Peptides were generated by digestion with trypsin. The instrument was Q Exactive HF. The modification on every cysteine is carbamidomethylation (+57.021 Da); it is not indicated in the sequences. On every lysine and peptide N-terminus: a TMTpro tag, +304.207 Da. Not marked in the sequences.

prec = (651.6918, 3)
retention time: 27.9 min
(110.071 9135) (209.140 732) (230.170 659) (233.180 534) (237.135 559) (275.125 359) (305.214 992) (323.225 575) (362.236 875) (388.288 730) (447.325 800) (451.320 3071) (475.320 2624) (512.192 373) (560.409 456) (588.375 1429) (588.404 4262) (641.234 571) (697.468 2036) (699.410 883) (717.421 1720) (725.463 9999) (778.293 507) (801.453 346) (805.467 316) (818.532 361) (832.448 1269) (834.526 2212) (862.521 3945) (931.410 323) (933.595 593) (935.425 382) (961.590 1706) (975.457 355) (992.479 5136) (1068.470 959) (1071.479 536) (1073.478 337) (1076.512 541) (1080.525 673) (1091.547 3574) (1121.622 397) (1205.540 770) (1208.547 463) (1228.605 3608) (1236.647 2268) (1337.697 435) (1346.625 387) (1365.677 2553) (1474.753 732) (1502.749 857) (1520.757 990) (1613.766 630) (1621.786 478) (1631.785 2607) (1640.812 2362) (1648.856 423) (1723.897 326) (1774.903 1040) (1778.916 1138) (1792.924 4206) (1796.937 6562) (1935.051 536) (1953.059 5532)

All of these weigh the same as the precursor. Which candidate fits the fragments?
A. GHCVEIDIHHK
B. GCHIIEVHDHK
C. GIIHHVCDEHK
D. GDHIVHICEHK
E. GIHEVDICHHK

GIIHHVCDEHK, listed as C.

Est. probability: 99%
Annotated peaks: H immonium = 110.071, internal-HV-CO = 209.140, internal-HV = 237.135, internal-HH = 275.125, cleaved tag = 305.214, b1 = 362.236, a2 = 447.325, y1 = 451.320, b2 = 475.320, internal-HVCD = 512.192, a3 = 560.409, y2 = 588.375, b3 = 588.404, a4 = 697.468, y3-H2O = 699.410, y3 = 717.421, b4 = 725.463, y4 = 832.448, a5 = 834.526, b5 = 862.521, a6 = 933.595, b6 = 961.590, y5-NH3 = 975.457, y5 = 992.479, y6 = 1091.547, b7 = 1121.622, y7 = 1228.605, b8 = 1236.647, a10 = 1474.753, b10 = 1502.749, precursor = 1953.059